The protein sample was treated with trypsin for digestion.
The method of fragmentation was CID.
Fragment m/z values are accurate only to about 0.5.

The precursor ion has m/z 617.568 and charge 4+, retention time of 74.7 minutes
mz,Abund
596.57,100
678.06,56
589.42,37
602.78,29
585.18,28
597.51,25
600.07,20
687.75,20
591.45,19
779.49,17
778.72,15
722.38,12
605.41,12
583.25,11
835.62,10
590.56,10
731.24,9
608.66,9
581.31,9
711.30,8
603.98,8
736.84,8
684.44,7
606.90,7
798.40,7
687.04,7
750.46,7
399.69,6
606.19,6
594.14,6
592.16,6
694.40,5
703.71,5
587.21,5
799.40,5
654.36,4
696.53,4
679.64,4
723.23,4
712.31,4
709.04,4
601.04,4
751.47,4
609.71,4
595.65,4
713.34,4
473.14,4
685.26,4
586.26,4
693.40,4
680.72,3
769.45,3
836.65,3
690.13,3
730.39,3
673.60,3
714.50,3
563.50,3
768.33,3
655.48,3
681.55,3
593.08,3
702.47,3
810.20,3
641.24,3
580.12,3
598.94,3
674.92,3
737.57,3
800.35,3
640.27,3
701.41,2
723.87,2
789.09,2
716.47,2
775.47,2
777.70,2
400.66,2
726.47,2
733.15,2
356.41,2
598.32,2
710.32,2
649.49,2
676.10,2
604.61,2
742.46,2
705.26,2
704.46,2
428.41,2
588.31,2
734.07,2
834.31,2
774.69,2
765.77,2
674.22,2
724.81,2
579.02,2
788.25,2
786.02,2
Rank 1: no confident match
Measured neutral mass: 2466.243 Da